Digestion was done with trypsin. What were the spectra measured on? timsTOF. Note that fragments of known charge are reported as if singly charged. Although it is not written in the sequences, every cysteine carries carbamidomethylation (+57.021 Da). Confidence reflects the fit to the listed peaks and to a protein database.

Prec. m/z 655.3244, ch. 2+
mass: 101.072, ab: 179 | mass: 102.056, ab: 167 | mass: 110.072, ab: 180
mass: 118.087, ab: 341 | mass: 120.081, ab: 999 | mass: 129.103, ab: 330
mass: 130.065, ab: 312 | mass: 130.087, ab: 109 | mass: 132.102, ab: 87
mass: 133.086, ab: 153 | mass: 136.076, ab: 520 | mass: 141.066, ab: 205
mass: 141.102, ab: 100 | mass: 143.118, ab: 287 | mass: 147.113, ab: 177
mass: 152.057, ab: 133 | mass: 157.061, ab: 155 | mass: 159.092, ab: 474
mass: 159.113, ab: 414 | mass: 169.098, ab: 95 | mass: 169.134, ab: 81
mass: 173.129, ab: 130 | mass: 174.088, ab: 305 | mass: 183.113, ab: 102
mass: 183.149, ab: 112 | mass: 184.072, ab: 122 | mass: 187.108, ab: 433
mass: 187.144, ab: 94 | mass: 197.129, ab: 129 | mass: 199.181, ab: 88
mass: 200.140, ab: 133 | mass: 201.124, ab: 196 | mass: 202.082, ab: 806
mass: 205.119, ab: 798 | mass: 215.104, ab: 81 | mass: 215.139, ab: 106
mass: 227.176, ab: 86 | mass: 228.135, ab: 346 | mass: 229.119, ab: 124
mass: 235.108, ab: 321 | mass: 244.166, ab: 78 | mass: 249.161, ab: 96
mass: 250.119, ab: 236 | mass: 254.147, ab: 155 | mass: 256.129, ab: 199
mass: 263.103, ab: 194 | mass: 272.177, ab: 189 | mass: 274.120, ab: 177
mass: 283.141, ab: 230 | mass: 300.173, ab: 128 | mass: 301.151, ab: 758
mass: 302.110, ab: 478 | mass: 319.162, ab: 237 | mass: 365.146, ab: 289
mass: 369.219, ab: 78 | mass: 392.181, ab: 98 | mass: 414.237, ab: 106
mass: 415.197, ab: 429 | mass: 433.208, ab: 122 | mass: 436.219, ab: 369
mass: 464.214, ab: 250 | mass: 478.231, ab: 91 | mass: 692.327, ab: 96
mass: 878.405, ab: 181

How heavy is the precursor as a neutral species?
1308.634 Da, found by subtracting 1.00728 from the m/z and multiplying the difference by 2.

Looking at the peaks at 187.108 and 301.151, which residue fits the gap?
That is a gap of 114.043, so it matches asparagine (N) (residue mass 114.043).

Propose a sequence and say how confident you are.
1. VSNYIDWINSV (very high)

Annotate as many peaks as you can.
y1 (118.09), imm(Y) (136.08), imm(W) (159.09), a2 (159.11), b2-H2O (169.10), b2 (187.11), y2 (205.12), b3-H2O (283.14), b3 (301.15), y3 (319.16), int(SNY) (365.15), int(YID) (392.18), y4-H2O (414.24), int(IDW) (415.20), a4 (436.22), b4 (464.21), int(SNYI) (478.23), b6 (692.33), b7 (878.41)